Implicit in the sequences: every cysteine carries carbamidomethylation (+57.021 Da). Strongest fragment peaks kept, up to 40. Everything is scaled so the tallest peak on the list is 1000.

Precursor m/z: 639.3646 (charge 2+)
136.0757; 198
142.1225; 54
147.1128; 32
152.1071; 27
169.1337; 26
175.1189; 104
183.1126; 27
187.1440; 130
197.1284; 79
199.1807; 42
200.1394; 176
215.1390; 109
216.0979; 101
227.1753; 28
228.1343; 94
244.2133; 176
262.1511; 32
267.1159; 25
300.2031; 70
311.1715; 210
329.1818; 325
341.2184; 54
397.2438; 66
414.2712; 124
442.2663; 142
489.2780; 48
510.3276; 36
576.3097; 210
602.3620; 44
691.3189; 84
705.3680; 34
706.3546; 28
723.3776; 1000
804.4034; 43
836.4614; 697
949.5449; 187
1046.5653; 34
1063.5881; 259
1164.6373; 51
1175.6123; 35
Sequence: LTNLIFSNISR - very high
PTMs: none; Chemical formula: C57H96N16O17; Precursor error: +0.6 ppm; Intensity explained: 82%; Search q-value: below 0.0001; Species: Entamoeba histolytica; Stretches of unproven order: N8-I9
Peak identities: y_1 175.1189, a_2 187.1440, b_2-H2O 197.1284, LI-CO internal 199.1807, NL-CO internal 200.1394, b_2 215.1390, TN internal 216.0979, LI internal 227.1753, NL internal 228.1343, y_2 262.1511, b_3-H2O 311.1715, b_3 329.1818, NLI internal 341.2184, a_4 414.2712, b_4 442.2663, y_4 489.2780, y_5 576.3097, y_6-H2O 705.3680, y_6-NH3 706.3546, y_6 723.3776, y_7 836.4614, y_8 949.5449, y_9-NH3 1046.5653, y_9 1063.5881, y_10 1164.6373

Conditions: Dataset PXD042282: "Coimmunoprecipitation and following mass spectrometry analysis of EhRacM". Species of origin: Entamoeba histolytica HM-1:IMSS. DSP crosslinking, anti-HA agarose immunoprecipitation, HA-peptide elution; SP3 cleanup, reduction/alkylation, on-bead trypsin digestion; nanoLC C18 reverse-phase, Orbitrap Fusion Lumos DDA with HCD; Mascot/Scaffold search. Sample conditions: strain: HM-1:IMSS; material: trophozoites; genotype: empty vector (pEhEx-HA mock); treatment: DSP crosslinking; medium: BIS medium; extract: anti-HA co-immunoprecipitation eluate. The digesting enzyme was trypsin. Spectra from Orbitrap Fusion Lumos.